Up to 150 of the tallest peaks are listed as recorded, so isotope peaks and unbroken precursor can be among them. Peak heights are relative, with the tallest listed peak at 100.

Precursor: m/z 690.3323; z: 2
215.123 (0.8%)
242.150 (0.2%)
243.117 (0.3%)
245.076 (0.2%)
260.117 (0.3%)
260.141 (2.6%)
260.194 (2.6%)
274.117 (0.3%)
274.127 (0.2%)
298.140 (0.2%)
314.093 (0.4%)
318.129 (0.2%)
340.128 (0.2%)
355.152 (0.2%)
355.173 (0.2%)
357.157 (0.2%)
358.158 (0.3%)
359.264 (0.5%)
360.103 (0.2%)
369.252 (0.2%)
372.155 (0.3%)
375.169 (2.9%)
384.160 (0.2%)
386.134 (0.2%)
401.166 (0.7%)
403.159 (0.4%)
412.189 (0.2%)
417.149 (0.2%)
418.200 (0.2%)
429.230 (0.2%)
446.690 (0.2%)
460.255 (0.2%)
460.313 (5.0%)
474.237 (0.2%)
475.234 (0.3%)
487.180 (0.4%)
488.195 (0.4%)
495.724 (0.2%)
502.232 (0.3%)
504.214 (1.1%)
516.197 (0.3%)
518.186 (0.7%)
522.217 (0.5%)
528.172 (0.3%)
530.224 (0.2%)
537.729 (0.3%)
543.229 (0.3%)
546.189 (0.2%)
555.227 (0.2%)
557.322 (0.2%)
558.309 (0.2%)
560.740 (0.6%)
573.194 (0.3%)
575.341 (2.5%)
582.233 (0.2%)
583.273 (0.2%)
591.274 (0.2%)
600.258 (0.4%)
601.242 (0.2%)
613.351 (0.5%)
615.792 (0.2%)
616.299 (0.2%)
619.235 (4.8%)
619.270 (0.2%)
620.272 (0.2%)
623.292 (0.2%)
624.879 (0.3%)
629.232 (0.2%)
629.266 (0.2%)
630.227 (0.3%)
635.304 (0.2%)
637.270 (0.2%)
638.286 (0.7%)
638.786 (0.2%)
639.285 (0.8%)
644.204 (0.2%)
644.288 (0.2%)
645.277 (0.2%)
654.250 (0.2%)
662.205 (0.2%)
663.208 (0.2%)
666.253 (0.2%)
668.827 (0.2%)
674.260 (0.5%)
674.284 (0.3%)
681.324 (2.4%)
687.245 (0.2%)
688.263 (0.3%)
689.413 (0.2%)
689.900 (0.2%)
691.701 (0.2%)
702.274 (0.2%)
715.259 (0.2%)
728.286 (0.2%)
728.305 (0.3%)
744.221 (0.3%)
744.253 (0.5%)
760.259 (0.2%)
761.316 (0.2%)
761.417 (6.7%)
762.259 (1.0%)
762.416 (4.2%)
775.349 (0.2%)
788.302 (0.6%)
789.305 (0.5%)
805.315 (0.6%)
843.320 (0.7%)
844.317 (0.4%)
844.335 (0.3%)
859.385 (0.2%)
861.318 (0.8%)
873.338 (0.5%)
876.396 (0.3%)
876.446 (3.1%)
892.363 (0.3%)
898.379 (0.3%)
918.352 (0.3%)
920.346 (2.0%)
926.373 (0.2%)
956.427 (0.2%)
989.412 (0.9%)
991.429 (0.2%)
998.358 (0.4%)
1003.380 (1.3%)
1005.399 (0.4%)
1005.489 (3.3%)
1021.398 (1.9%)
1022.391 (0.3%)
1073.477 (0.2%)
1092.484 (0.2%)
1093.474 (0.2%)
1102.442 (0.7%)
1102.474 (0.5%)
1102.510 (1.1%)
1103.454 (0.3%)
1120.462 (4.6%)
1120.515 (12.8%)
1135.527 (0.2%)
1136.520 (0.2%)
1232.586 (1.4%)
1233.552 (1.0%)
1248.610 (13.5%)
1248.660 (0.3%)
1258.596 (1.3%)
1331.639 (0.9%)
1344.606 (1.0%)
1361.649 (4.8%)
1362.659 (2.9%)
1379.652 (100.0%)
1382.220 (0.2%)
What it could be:
#1 MKDEDWDTVIK	firm
Mods: none
Chemical formula: C60H94N14O21S
Calculated monoisotopic mass: 1378.6439 Da
Intensity explained: 81%
Bonds covered: 10 of 10
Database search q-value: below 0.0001
Protein match: 3-oxoacyl-[acyl-carrier-protein] reductase (CCNA_01747, A0A0H3C8Q3)
Residues: 100-110
Species: Caulobacter vibrioides
Peak annotations:
y2+ 260.194
y3+ 359.264
y4+ 460.313
y5+ 575.341
y6+ 761.417
y7+ 876.446
y8+ 1005.489
y9+ 1120.515
y10+ 1248.610
b2+ 260.141
b3+ 375.169
b4+ 504.214
b5+ 619.235
b6+ 805.315
b6++ 403.159
b7+ 920.346
b8+ 1021.398
b9+ 1120.462
b9++ 560.740
b10+ 1233.552
y5-H2O+ 557.322
y5-NH3+ 558.309
y9-H2O+ 1102.510
b2-NH3+ 243.117
b3-H2O+ 357.157
b4-NH3+ 487.180
b6-NH3+ 788.302
b8-H2O+ 1003.380
b9-H2O+ 1102.442
precursor-H2O++ 681.324
precursor+ 1379.652
internal DE 245.076
internal DED 360.103
internal KDED 488.195
internal WDTV 502.232
internal DWDT 518.186
y6+ M+1 762.416
b6-NH3+ M+1 789.305
b9-H2O+ M+1 1103.454

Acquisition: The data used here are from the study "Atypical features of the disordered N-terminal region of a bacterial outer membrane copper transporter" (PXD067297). Derived from Caulobacter vibrioides NA1000. Recorded for this sample: strain: NA1000; medium: PYE. Digest: trypsin. Acquisition was done on timsTOF Pro.